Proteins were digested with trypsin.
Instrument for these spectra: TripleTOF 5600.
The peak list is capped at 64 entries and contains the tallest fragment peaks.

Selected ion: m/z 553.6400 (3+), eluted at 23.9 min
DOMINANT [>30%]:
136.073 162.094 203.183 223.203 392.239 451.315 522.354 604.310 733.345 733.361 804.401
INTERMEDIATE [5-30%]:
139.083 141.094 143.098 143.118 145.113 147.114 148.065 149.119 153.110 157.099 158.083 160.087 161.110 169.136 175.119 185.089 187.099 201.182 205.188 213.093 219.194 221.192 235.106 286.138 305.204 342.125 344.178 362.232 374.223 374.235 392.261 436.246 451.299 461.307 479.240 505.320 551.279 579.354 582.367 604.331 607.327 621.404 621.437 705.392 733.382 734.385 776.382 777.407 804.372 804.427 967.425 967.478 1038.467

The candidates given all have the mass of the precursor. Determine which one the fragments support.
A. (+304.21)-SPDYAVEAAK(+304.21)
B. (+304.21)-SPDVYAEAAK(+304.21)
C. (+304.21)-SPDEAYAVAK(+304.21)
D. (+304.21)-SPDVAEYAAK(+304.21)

Best fit: C
Matched b and y fragment ions: 4 for A, 4 for B, 7 for C and 4 for D.

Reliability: 99%
Ions assigned:
m/z 136.073: immonium Y
m/z 392.239: b1
m/z 451.315: y1
m/z 461.307: a2
m/z 505.320: y2-NH3
m/z 522.354: y2
m/z 604.331: b3
m/z 733.361: b4
m/z 804.401: b5
m/z 967.478: b6